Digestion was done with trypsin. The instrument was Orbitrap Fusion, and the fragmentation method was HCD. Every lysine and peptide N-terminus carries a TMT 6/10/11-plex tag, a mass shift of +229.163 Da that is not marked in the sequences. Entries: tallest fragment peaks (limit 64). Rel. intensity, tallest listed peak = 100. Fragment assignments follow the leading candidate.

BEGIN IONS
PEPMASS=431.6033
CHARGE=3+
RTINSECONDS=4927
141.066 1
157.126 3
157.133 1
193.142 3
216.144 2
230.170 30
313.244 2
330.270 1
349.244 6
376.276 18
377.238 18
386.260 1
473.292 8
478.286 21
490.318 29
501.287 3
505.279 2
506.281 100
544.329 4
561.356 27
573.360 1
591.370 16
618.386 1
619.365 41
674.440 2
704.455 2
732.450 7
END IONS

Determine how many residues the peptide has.
Number of residues: 7.

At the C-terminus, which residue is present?
K = lysine.

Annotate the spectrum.
376.276 [y1 +K], 490.318 [y2 +N], 561.356 [y3 +A], 674.440 [y4 +L], 377.238 [b1 +F], 506.281 [b2 +E], 619.365 [b3 +I], 732.450 [b4 +L], 473.292 [y2-NH3], 544.329 [y3-NH3], 349.244 [a1], 478.286 [a2], 591.370 [a3], 704.455 [a4], 230.170 [tag ion]

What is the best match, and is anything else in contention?
1. FEILANK 99%

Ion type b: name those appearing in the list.
b1, b2, b3 and b4.

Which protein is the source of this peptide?
AT14148p (Sccpdh1, Q9VN86), residues 424 to 430.